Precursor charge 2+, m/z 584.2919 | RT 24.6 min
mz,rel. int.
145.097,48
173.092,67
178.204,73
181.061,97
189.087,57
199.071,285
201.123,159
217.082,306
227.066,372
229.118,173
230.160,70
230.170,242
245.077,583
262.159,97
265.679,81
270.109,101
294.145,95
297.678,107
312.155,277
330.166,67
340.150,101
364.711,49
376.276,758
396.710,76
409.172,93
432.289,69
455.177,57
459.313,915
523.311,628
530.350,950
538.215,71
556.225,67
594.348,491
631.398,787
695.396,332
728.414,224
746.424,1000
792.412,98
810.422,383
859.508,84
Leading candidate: EDIDTAM[Oxidation]K[TMT6plex]
Conf.: high
Theoretical neutral mass: 1166.5692 Da
Mass error: +0.0 ppm
Explained intensity: 83%
Bond coverage: 6 of 7
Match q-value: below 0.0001
Neutral mass: 1166.569 Da
Residues whose order the peaks leave open: E1-D2
Peaks accounted for: 145.097 -> int(TA-CO), 173.092 -> int(TA), 201.123 -> int(DI-CO), 217.082 -> a2, 227.066 -> b2-H2O, 229.118 -> int(DI), 230.170 -> intact tag, 245.077 -> b2, 330.166 -> a3, 340.150 -> b3-H2O, 376.276 -> y1, 396.710 -> y5-H2O++, 455.177 -> b4-H2O, 459.313 -> y2-CH4SO, 523.311 -> y2, 530.350 -> y3-CH4SO, 556.225 -> b5-H2O, 594.348 -> y3, 631.398 -> y4-CH4SO, 695.396 -> y4, 746.424 -> y5-CH4SO, 792.412 -> y5-H2O, 810.422 -> y5, 859.508 -> y6-CH4SO

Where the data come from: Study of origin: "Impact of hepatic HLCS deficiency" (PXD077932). Species: Mus musculus. Sample conditions: run type: fraction series; material: liver; genotype: Hlcs floxed; time: 24 h fasted; tmt mix: eGFP-injected control and iCre-injected Hlcs liver knockout; fraction: 23. Proteins were cut into peptides with trypsin. Instrument and fragmentation method: Orbitrap Fusion Lumos, HCD.